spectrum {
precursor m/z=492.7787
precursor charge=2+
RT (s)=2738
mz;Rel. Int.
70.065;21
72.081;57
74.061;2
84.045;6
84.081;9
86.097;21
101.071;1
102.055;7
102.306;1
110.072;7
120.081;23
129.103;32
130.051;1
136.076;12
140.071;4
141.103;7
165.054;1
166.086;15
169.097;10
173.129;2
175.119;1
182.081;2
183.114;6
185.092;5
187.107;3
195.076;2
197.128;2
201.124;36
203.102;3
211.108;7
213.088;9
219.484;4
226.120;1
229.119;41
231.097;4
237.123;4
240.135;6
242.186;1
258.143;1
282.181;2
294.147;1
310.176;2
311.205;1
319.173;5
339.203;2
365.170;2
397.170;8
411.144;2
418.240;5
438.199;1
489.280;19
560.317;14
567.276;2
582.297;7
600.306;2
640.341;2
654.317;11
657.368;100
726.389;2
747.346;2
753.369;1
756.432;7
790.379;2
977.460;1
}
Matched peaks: y1 (175.12) | y3 (319.17) | y4 (418.24) | y5 (489.28) | y6 (560.32) | y7 (657.37) | y8 (756.43) | b2 (229.12) | y7-NH3 (640.34) | b2-H2O (211.11) | b3-H2O (310.18) | a1 (102.06) | a2 (201.12) | int(PA-CO) (141.10) | int(PA) (169.10) | int(VS) (187.11) | int(VP) (197.13) | int(PAA) (240.14) | int(AVS) (258.14) | int(VPAA) (339.20) | Imm-P (70.07) | Imm-V (72.08) | Imm-E-H2O (84.05)
Best candidate: EVVPAAVSGR, 0.99
Chemical formula: C42H73N13O14 | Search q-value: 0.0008 | From protein: Metal transporter CNNM3 (CNNM3, Q8NE01) | Protein's organism: Homo sapiens

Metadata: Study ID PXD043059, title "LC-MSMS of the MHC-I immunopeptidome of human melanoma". Species: Homo sapiens. Sample details: extract: MHC class I immunoprecipitated peptides. No digest: the peptides were measured without adding a protease. The data come from orbitrap.